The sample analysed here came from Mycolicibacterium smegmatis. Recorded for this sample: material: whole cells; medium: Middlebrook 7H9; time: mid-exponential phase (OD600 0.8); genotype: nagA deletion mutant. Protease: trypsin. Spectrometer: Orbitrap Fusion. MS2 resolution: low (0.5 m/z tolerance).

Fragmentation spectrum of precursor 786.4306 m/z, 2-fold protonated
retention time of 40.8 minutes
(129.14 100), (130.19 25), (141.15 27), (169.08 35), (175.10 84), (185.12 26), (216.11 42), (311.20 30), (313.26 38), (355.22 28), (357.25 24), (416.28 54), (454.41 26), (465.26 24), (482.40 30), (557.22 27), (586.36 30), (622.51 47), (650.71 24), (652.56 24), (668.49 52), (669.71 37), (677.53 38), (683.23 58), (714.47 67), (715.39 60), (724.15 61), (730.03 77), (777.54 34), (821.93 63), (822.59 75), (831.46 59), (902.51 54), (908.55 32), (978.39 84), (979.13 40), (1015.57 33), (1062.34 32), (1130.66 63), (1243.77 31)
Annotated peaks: 175.10 is y1; 730.03 is y12++; 1130.66 is y9; 831.46 is y6; 416.28 is y3; 902.51 is y7; 668.49 is y5; 622.51 is y10++; 777.54 is prec-H2O++; 1015.57 is y8; 1243.77 is y10; 311.20 is b3-H2O; 557.22 is b5
Candidates:
  ISQLDLAYHDIKR 0.99
Modified residues: none
Monoisotopic mass: 1570.8467 Da
Mass error: -0.1 ppm
Protein match: Pup--protein ligase (pafA, A0QZ42)
Protein's organism: Mycolicibacterium smegmatis
Measured neutral mass: 1570.847 Da
Order taken from the database: S2-Q3, H9-D10, I11-K12